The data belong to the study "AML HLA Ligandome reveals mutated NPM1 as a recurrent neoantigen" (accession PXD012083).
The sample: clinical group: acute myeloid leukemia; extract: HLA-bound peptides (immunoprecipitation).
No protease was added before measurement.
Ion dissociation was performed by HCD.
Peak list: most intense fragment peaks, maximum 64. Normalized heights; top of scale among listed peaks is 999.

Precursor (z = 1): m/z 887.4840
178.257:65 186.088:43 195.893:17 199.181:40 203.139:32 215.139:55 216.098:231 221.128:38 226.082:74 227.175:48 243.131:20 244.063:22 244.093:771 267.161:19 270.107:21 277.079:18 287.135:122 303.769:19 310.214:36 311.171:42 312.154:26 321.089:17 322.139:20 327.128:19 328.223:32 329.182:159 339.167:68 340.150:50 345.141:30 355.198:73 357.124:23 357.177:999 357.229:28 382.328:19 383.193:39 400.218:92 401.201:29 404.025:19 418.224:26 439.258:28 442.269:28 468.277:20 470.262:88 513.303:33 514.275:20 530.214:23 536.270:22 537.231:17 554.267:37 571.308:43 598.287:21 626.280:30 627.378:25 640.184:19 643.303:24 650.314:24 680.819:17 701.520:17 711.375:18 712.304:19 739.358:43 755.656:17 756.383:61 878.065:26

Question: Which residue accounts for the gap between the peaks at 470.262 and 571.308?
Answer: Taking the difference yields 101.046, in agreement with threonine (T), residue mass 101.048.

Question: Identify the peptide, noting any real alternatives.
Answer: NELITNAL (98%)

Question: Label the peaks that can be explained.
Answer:
m/z 203.139: y2
m/z 418.224: y4
m/z 244.093: b2
m/z 357.177: b3
m/z 470.262: b4
m/z 571.308: b5
m/z 756.383: b7
m/z 400.218: y4-H2O
m/z 401.201: y4-NH3
m/z 513.303: y5-H2O
m/z 627.378: y6-NH3
m/z 739.358: b7-NH3
m/z 216.098: a2
m/z 329.182: a3
m/z 442.269: a4
m/z 186.088: internal-NA
m/z 199.181: internal-LI-CO
m/z 215.139: internal-IT
m/z 227.175: internal-LI
m/z 287.135: internal-TNA
m/z 310.214: internal-LIT-H2O
m/z 328.223: internal-LIT

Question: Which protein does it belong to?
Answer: Squalene synthase (FDFT1, P37268), residues 260 to 267.

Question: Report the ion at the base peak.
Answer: m/z 357.177 = b3; the first 3 residues (NEL), charge 1+.

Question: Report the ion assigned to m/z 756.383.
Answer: m/z 756.383 is labelled b7, which refers to the first 7 residues (NELITNA), charge 1+.